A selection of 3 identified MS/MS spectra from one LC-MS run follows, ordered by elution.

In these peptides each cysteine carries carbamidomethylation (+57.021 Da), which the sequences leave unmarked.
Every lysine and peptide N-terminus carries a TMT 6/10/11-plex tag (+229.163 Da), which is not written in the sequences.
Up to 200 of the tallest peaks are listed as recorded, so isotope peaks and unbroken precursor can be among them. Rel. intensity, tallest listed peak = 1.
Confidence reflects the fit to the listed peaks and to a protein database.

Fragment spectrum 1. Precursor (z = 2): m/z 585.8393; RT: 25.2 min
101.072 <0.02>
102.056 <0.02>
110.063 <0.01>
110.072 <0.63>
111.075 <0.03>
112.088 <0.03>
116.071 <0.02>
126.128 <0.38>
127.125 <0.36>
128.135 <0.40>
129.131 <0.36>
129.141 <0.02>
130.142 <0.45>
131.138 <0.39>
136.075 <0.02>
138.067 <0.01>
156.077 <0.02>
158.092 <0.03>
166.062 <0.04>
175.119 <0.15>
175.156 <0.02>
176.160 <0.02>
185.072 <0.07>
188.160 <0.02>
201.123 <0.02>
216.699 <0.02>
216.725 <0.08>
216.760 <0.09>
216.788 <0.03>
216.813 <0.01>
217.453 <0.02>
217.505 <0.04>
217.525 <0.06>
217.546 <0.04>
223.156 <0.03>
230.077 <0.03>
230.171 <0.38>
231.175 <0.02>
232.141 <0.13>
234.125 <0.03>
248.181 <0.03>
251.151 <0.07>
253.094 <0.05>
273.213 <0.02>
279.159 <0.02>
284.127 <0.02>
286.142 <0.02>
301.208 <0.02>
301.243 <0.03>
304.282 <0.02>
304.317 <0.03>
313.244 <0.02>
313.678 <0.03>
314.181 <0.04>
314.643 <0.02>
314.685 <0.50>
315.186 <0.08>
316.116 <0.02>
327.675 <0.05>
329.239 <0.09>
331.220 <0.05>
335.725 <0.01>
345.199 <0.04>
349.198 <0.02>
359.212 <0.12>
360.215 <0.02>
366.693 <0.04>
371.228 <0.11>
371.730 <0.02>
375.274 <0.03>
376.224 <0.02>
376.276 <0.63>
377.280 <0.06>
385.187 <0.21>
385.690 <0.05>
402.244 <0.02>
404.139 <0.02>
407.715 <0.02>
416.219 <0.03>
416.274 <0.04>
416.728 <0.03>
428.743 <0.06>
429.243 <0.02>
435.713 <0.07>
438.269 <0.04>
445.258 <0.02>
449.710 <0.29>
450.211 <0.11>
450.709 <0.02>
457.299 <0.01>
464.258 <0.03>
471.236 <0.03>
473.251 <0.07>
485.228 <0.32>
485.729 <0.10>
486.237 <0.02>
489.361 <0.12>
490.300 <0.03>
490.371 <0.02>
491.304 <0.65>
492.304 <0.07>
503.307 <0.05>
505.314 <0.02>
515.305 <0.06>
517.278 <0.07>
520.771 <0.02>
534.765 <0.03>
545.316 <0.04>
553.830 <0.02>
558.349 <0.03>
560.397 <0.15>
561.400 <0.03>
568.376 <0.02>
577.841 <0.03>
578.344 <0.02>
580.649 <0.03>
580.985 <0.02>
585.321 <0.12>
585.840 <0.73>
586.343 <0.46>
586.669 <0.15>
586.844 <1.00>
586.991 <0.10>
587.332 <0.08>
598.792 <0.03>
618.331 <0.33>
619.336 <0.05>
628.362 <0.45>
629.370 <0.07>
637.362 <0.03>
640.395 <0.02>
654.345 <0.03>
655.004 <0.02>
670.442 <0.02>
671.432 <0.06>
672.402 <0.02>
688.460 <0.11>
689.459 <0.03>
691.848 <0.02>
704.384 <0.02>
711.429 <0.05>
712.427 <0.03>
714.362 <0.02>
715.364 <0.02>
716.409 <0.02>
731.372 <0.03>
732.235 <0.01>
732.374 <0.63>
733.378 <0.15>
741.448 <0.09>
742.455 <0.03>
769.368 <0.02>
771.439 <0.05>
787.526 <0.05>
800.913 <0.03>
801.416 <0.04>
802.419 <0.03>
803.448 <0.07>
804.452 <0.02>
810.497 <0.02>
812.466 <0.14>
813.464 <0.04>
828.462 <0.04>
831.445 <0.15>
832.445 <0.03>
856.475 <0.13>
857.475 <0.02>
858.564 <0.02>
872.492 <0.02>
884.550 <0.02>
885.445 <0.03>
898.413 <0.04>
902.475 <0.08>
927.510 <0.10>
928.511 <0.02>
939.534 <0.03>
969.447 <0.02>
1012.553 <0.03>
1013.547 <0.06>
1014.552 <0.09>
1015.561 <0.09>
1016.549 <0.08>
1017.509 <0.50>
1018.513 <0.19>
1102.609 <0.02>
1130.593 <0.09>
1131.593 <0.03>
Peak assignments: y1 175.119, y2 232.141, y8 812.466, b1 359.212, b4 640.395, b5 711.429, b6 810.497, b7 939.534, y1-NH3 158.092, y6-NH3²⁺ 314.181, y7-H2O²⁺ 349.198, a1 331.220, precursor²⁺ 585.840, imm. E 102.056, imm. R-NH3 112.088, whole tag 230.171, tag reporter 126.128, tag reporter 127.125, tag reporter 128.135, tag reporter 129.131, tag reporter 129.141, tag reporter 130.142, tag reporter 131.138, whole tag isotope 231.175, b1 isotope 360.215, precursor²⁺ isotope 586.343, b5 isotope 712.427, y8 isotope 813.464
First choice: EPALAVEGR
Reliability: fairly confident, 90%
Could also be: none in contention
Share of listed intensity explained: 28%
Precursor neutral mass: 1169.664 Da
Probable second peptide in the scan: VSSDNVADLHDK, 3+, precursor 586.65. Ions: y1 376.276, b2 416.274, y2 491.304, b3 503.307, b4 618.331, y3 628.362, b5 732.374, y4 741.448, b6 831.445, y5 856.475, b7 902.475, y6 927.510, b8 1017.509, b9 1130.593

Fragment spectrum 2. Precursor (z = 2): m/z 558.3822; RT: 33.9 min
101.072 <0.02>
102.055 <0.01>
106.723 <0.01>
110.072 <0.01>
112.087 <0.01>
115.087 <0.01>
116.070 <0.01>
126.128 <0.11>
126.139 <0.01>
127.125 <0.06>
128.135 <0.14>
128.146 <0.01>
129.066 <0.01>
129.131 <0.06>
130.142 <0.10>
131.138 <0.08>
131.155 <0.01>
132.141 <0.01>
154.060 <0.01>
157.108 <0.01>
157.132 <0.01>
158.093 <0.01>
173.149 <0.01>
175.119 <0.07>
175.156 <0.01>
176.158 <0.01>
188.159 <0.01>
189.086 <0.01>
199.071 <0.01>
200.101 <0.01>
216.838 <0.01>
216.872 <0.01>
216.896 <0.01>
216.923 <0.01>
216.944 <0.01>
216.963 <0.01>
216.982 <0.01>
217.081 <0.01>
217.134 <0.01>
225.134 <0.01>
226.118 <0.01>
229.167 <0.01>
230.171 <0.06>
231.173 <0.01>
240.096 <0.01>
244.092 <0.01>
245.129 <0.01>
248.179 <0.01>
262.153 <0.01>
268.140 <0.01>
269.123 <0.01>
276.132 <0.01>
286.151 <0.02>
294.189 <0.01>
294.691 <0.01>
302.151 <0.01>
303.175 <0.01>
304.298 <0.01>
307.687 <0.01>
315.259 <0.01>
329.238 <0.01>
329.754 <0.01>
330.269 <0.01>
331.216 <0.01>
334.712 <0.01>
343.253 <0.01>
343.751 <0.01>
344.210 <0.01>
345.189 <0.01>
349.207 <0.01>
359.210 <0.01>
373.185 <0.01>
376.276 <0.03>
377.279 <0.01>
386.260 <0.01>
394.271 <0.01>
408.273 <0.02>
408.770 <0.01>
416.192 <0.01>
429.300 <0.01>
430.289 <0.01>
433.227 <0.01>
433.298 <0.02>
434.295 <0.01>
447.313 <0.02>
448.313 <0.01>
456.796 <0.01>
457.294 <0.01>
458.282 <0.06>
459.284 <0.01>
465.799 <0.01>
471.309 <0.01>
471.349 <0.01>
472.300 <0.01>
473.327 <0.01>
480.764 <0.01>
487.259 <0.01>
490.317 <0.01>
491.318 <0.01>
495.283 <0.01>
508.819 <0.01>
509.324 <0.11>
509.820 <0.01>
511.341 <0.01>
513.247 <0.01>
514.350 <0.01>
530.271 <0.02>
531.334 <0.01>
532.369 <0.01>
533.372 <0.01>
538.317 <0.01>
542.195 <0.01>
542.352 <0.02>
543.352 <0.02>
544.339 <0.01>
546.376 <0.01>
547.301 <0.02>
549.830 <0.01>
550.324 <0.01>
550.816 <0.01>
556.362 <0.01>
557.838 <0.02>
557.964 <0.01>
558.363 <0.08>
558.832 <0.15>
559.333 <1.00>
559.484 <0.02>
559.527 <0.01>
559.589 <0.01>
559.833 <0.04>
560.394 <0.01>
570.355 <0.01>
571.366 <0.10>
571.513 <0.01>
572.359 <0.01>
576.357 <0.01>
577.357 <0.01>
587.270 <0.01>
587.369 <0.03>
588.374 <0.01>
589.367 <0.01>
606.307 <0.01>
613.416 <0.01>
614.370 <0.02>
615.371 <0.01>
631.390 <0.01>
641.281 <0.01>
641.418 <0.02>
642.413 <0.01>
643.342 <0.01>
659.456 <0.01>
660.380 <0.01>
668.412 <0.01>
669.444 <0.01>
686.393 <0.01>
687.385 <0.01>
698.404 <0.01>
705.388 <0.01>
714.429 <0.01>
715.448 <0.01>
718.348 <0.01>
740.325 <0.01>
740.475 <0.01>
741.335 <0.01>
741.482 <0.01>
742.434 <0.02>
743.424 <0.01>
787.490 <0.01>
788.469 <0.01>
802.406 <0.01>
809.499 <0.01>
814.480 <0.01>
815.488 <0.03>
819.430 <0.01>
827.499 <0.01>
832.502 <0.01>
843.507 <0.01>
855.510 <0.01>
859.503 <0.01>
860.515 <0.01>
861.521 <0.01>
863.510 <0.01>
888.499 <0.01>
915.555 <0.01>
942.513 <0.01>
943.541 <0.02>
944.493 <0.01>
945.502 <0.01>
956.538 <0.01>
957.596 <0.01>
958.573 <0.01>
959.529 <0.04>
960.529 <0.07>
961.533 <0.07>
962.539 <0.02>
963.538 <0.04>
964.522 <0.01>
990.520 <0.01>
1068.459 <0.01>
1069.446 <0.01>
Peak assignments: y1 376.276, y2 447.313, y3 560.394, y4 659.456, y6²⁺ 394.271, b1 329.238, b3 457.294, b4 556.362, b5 669.444, b6 740.475, y2-NH3 430.289, a3 429.300, whole tag 230.171, tag reporter 126.128, tag reporter 127.125, tag reporter 128.135, tag reporter 129.131, tag reporter 130.142, tag reporter 131.138, tag reporter isotope 132.141, whole tag isotope 231.173, y1 isotope 377.279, y2 isotope 448.313, b6 isotope 741.482
First choice: VAGVLAK
Reliability: fairly confident, 90%
Could also be: none in contention
Share of listed intensity explained: 21%
Precursor neutral mass: 1114.750 Da

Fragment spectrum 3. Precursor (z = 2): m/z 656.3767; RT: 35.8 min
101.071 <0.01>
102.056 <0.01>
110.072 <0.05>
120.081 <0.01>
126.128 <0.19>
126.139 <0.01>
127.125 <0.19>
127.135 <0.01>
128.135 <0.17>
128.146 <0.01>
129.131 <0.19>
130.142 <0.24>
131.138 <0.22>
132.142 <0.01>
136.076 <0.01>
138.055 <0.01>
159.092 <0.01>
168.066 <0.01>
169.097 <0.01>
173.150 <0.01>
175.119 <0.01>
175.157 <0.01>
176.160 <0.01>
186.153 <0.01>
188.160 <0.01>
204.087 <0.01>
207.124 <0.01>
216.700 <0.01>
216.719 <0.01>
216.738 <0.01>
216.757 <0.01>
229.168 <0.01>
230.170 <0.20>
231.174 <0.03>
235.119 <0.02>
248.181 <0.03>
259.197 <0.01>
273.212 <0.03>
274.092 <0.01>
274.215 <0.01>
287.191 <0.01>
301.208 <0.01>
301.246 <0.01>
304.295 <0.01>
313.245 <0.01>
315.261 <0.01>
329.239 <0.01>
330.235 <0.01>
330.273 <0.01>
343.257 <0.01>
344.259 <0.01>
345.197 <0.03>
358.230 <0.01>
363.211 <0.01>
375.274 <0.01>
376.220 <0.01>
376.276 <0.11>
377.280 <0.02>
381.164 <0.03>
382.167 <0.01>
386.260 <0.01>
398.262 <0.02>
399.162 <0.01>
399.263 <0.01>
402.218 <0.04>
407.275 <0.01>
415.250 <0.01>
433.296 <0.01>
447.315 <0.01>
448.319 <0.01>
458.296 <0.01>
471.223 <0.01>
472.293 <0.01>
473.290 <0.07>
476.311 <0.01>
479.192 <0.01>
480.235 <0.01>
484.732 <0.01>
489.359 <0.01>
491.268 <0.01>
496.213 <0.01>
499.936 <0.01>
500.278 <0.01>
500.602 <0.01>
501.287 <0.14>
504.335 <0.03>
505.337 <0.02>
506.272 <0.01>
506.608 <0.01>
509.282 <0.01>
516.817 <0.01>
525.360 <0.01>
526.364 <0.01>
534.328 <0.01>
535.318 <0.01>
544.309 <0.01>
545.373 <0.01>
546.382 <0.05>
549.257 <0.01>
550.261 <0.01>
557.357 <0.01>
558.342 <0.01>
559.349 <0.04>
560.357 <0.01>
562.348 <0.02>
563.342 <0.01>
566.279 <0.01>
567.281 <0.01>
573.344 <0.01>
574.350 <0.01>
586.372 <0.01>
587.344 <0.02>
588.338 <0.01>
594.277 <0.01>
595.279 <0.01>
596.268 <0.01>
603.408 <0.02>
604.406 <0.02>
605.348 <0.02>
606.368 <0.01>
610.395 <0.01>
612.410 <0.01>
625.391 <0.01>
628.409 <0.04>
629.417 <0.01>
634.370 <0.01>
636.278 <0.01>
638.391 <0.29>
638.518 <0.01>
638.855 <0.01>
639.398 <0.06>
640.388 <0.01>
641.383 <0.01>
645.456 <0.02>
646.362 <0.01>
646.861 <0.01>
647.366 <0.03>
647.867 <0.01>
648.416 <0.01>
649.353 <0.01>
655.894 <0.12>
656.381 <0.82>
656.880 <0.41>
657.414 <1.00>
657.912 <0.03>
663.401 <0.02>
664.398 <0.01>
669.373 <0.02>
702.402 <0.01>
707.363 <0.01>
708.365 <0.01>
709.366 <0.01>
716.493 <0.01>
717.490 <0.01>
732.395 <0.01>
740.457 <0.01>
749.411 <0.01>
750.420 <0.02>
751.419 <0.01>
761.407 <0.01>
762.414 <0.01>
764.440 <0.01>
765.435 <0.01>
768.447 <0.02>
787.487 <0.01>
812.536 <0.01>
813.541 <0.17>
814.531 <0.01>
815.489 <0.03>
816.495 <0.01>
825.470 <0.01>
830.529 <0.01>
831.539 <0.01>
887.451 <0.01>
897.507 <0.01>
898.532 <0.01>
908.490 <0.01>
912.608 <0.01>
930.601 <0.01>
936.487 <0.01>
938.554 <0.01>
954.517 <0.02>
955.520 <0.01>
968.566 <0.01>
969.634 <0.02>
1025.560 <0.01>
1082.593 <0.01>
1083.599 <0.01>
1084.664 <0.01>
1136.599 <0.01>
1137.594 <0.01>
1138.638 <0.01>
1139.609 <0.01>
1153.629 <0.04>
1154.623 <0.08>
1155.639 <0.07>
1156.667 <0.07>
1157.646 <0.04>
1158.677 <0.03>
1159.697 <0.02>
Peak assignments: y1 376.276, y2 562.348, y3 663.401, y4 750.420, y5 897.507, y6 954.517, y7 1025.560, b1 287.191, b2 358.230, b3 415.250, b5 649.353, b7 936.487, y3-NH3 646.362, b4-H2O 544.309, b6-H2O 732.395, a1 259.197, a2 330.235, precursor-H2O²⁺ 647.366, imm. F 120.081, imm. W 159.092, whole tag 230.170, tag reporter 126.128, tag reporter 127.125, tag reporter 127.135, tag reporter 128.135, tag reporter 129.131, tag reporter 130.142, tag reporter 131.138, tag reporter isotope 132.142, whole tag isotope 231.174, y1 isotope 377.280, precursor-H2O²⁺ isotope 647.867, y4 isotope 751.419, y6 isotope 955.520
First choice: GAGFSTWK
Reliability: fairly confident, 90%
Could also be: none in contention
Share of listed intensity explained: 27%
Precursor neutral mass: 1310.739 Da

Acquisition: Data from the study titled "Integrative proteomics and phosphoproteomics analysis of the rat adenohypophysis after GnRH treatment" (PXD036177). Species of origin: Rattus norvegicus. Conditions of this sample: material: adenohypophysis; multiplexed conditions: negative control and GnRH (gonadorelin) treated. For digestion, trypsin was used. Instrument: Q Exactive HF (fragmentation by HCD).